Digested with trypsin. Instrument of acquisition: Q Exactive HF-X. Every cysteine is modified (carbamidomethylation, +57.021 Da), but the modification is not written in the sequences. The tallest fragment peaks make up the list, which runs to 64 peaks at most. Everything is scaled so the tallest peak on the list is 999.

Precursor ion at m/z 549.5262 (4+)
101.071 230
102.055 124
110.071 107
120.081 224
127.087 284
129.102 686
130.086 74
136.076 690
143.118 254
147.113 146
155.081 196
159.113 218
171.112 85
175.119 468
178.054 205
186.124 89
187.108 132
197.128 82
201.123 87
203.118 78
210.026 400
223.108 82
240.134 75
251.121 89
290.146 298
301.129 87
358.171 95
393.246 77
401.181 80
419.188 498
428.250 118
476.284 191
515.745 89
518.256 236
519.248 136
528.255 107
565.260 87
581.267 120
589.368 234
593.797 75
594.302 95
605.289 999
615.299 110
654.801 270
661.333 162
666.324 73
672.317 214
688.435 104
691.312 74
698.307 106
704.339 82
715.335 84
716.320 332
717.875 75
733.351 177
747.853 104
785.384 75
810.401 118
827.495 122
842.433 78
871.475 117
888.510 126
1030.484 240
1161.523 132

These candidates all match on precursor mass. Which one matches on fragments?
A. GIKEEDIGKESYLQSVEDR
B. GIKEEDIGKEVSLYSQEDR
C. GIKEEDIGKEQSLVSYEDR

Option A: GIKEEDIGKESYLQSVEDR.

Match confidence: secure
Fragment matches: 175.119 y1 +R; 290.146 y2 +D; 419.188 y3 +E; 518.256 y4 +V; 605.289 y5 +S; 733.351 y6 +Q; 171.112 b2 +GI; 428.250 b4 +KE; 672.317 b6 +ED; 842.433 b8 +IG; 593.797 b11^2 +KES; 401.181 y3-18; 251.121 y4-17^2; 715.335 y6-18; 716.320 y6-17; 358.171 y6-18^2; 666.324 b12-18^2; 143.118 a2; 159.113 int(SV-28); 186.124 int(GK); 187.108 int(SV); 101.071 imm(Q); 102.055 imm(E); 136.076 imm(Y); 594.302 b11^2 iso1